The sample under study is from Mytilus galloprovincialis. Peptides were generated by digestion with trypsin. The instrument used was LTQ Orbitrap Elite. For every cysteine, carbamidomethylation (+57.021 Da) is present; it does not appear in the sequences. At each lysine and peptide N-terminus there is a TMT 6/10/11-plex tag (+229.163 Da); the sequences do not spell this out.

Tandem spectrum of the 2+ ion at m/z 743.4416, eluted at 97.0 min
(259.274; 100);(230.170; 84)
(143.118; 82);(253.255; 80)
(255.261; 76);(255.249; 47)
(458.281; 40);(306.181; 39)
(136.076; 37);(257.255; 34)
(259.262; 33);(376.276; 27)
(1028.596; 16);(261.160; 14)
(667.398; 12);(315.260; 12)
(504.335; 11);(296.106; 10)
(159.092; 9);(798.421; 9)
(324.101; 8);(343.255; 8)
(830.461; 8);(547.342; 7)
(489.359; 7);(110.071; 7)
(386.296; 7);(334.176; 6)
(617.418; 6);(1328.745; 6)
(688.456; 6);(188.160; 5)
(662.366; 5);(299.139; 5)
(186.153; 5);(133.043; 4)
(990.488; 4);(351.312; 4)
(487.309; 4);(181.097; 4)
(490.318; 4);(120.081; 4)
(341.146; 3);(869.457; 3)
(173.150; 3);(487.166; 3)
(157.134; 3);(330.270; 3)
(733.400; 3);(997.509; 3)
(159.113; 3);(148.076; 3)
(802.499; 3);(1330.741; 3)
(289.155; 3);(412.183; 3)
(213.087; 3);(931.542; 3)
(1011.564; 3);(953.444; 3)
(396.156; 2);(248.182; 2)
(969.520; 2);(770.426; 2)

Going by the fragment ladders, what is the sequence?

Taking the precursor at m/z 743.4416 with its charge of 2+, we get a neutral mass of 1484.869 Da.

In the y series, reading runs from the C-terminus and begins at water plus a proton (19.018):
y1 376.276: +357.258 = K(+229.16)
y2 489.359: +113.083 = L/I
y3 617.418: +128.059 = Q
y4 688.456: +71.038 = A
y5 802.499: +114.043 = N
y6 931.542: +129.043 = E
y7 1028.596: +97.054 = P
End of the y ladder to MH+: 457.28 = tentatively D + L/I, or E + V, after taking off the terminal +229.16, order unknown

From the N-terminus, the b series, with one proton (1.007) as its origin:
b1 343.255: +342.248 = L/I with the terminal +229.16
b2 458.281: +115.026 = D
b? 798.421: +340.140 = an open gap
b? 869.457: +71.036 = A
b? 997.509: +128.052 = Q
Delta (MH+ - H2O - last b): 470.36 = tentatively K(+229.16) + L/I, order unknown

The peptide matched here is IDPENAQLK; its mass is calculated as 1484.860 Da. The ladders do not distinguish L from I.

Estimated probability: 99%
Interpreted peaks: [(230.170, "intact tag"), (315.260, "a1"), (343.255, "b1"), (376.276, "y1"), (458.281, "b2"), (489.359, "y2"), (617.418, "y3"), (688.456, "y4"), (770.426, "a5"), (798.421, "b5"), (802.499, "y5"), (869.457, "b6"), (931.542, "y6"), (969.520, "a7"), (997.509, "b7"), (1011.564, "y7-NH3"), (1028.596, "y7")]